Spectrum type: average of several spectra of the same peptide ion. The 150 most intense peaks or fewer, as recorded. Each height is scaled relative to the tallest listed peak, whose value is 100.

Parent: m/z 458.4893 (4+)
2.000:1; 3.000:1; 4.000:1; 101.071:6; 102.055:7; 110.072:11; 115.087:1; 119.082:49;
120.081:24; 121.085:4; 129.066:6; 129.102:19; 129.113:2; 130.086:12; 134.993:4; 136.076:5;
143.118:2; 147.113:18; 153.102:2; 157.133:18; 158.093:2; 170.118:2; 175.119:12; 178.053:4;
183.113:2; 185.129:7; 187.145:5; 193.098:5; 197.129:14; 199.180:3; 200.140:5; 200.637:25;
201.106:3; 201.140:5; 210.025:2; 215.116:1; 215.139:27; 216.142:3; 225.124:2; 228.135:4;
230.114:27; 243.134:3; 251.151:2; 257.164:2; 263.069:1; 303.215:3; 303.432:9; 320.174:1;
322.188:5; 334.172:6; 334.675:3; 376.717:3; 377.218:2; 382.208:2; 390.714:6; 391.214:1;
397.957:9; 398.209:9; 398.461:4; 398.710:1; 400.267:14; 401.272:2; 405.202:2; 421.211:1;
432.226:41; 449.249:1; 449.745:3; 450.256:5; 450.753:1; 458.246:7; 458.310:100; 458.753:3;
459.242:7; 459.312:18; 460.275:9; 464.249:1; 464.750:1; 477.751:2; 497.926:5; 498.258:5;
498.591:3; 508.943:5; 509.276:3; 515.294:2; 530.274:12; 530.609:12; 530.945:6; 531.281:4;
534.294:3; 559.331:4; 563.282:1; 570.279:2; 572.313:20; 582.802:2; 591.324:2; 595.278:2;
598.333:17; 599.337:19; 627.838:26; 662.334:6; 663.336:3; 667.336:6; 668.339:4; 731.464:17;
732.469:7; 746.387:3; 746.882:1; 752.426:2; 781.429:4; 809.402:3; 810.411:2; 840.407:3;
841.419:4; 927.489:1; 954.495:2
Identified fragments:
m/z 101.071: imm. Q
m/z 102.055: a1
m/z 120.081: imm. F
m/z 121.085: imm. F isotope
m/z 129.113: imm. R
m/z 158.093: y1-NH3
m/z 175.119: y1
m/z 200.637: y3++
m/z 201.140: y3++ isotope
m/z 215.139: a2
m/z 216.142: a2 isotope
m/z 225.124: b2-H2O
m/z 243.134: b2
m/z 303.215: y2
m/z 397.957: y13++++
m/z 398.209: y13++++ isotope
m/z 398.461: y13++++ 2nd isotope
m/z 398.710: y13++++ 3rd isotope
m/z 400.267: y3
m/z 401.272: y3 isotope
m/z 405.202: y6++
m/z 497.926: y12+++
m/z 498.258: y12+++ isotope
m/z 498.591: y12+++ 2nd isotope
m/z 515.294: y4
m/z 530.274: y13+++
m/z 530.609: y13+++ isotope
m/z 530.945: y13+++ 2nd isotope
m/z 531.281: y13+++ 3rd isotope
m/z 598.333: y5-CH4SO
m/z 662.334: y5
m/z 663.336: y5 isotope
m/z 667.336: internal PMRPGQ
m/z 668.339: internal PMRPGQ isotope
m/z 746.387: y12++
m/z 746.882: y12++ isotope
m/z 809.402: y6
m/z 810.411: y6 isotope
Candidates, best first: {"EIPMRPGQLFM(ox)DPKR": "99%"}
Molecular formula: C80H131N23O22S2; Matched intensity: 30%; Order not fixed by the main ion series: E1-I2, M4-L9

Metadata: Sample: Escherichia coli. Fragmentation type: HCD.